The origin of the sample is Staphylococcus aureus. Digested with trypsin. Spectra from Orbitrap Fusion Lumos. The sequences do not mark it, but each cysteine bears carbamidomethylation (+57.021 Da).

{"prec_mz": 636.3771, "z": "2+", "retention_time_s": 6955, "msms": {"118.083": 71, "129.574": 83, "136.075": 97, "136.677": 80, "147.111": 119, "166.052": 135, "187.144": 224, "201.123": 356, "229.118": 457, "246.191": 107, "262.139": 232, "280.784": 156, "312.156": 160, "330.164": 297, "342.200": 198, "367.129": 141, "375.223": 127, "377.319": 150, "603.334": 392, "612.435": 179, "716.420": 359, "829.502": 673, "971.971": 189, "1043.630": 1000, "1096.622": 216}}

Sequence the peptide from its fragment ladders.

The precursor's neutral mass is 1270.740 Da, given m/z 636.3771 and charge 2+.

From a start of water plus a proton (19.018), the y ions read from the C-terminal end:
y1 147.111: +128.093 = K
y2 262.139: +115.028 = D
y3 375.223: +113.084 = L/I
y5 603.334: +228.111 = a gap consistent with D + L/I, or E + V, or M + P
y6 716.420: +113.086 = L/I
y7 829.502: +113.082 = L/I
y9 1043.630: +214.128 = a gap consistent with L/I + T
Step from the last y ion to MH+: 228.12 = a gap consistent with D + L/I, or E + V

Stepping through the b ions from the N-terminus, beginning from a proton (1.007):
b2 229.118: +228.111 = a gap consistent with D + L/I, or E + V, or M + P
b3 330.164: +101.046 = T

Across the two ladders, b 330.164 to the complement of y 829.502: 113.09 = L/I

What the steps support is [228.111]TLLL[228.111]LDK; they leave the rest open. L is written for L/I.

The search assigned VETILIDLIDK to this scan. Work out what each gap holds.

VE weighs 228.111, for the gap of 228.111.
DL weighs 228.111, for the gap of 228.111.
Calculated mass 1270.738 Da; observed 1270.740 Da.

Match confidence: very high
Peak labels: {"y1": 147.111, "a2": 201.123, "b2": 229.118, "y2": 262.139, "b3-H2O": 312.156, "b3": 330.164, "int. LID": 342.200, "y3": 375.223, "y5": 603.334, "y6": 716.420, "y7": 829.502, "y9": 1043.630}